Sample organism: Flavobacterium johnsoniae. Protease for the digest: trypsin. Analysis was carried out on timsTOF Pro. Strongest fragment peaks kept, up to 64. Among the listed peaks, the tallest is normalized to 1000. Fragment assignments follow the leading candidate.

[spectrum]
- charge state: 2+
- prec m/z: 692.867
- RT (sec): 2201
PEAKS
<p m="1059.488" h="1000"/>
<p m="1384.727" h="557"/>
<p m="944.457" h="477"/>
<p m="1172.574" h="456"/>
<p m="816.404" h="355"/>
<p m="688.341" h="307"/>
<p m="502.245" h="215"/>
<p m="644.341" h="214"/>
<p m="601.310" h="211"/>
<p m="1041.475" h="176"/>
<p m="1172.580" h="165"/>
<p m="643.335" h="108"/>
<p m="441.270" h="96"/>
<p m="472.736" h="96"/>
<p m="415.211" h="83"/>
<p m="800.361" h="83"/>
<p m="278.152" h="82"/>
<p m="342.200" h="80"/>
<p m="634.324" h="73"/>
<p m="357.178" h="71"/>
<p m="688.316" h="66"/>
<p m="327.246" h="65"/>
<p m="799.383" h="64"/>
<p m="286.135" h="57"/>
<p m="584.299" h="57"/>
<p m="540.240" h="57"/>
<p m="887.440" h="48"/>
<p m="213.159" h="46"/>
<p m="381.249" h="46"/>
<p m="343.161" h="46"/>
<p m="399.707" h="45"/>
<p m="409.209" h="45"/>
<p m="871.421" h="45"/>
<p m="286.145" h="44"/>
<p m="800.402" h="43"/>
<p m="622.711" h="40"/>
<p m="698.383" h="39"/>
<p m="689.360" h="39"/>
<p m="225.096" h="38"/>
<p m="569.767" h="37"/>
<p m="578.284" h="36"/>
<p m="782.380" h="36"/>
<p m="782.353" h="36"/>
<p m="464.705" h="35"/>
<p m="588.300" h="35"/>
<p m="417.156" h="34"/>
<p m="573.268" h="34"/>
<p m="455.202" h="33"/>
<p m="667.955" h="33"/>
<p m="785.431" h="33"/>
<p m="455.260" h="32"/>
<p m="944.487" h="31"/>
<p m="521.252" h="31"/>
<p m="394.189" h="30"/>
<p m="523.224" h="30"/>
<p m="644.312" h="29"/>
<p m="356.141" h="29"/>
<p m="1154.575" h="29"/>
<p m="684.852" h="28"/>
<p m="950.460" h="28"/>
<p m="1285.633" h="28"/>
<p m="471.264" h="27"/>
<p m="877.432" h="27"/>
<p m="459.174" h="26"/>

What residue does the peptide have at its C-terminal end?
K = lysine.

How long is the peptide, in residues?
Number of residues: 13.

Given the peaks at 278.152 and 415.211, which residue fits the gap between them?
Between the peaks lies a gap of 137.059, matching histidine (H), for which the residue mass is 137.059.

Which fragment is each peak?
278.152,y2 +MK
415.211,y3 +H
502.245,y4 +S
601.310,y5 +V
688.341,y6 +S
816.404,y7 +Q
887.440,y8 +A
944.457,y9 +G
472.736,y9 2+
1059.488,y10 +D
1172.574,y11 +I
643.335,y12 2+ +L
213.159,b2 +VL
441.270,b4 +ID
799.383,y7-NH3
399.707,y7-H2O 2+
1041.475,y10-H2O
1154.575,y11-H2O
578.284,y11-NH3 2+
634.324,y12-H2O 2+
1384.727,precursor
225.096,int SH
342.200,int LID
356.141,int SHM
357.178,int IDGA

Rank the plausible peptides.
#1 VLIDGAQSVSHMK [99%]

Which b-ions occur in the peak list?
b2 and b4.